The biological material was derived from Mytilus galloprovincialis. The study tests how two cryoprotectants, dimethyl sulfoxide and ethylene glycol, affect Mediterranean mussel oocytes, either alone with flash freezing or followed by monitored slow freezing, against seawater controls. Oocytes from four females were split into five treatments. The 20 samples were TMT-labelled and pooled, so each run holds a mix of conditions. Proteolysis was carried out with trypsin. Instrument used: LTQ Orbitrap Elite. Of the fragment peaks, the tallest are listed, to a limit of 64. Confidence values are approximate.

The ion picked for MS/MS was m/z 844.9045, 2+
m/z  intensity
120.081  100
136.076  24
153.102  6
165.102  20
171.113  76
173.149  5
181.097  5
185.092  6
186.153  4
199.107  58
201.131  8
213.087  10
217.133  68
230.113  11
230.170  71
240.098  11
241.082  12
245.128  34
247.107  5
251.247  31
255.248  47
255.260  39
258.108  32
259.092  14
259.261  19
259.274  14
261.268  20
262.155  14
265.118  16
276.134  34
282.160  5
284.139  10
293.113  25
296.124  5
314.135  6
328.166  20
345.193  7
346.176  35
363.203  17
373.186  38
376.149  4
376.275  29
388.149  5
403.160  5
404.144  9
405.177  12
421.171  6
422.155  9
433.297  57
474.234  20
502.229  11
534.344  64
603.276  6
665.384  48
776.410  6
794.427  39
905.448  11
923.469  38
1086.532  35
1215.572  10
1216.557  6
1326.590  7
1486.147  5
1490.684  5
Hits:
* TPFQEYEEMTGK(tmt), probability 99%
Theoretical neutral mass: 1687.7966 Da | Precursor mass error: -1.3 ppm | Share of listed intensity explained: 76% | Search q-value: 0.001 | Source protein: Vitellinogen open beta-sheet domain-containing protein (MGAL_10B011716, A0A8B6HL13) | Neutral mass: 1687.794 Da
Fragment assignments: {"120.081": "imm(F)", "171.113": "a2", "230.170": "tag ion", "217.133": "internal PF-CO", "534.344": "y3", "199.107": "b2", "433.297": "y2", "665.384": "y4", "794.427": "y5", "373.186": "internal PFQ", "923.469": "y6", "1086.532": "y7", "346.176": "b3", "245.128": "internal PF", "276.134": "internal FQ", "258.108": "internal QE", "376.275": "y1", "293.113": "internal EY", "136.076": "imm(Y)", "474.234": "b4", "328.166": "b3-H2O", "265.118": "internal EY-CO", "259.092": "internal EE", "241.082": "internal EE-H2O", "405.177": "internal FQE", "502.229": "internal PFQE", "230.113": "internal QE-CO", "240.098": "internal QE-H2O", "1215.572": "y8", "404.144": "internal EYE-H2O", "422.155": "internal EYE", "776.410": "y5-H2O", "421.171": "internal QEY", "603.276": "b5", "403.160": "internal QEY-H2O", "181.097": "b2-H2O"}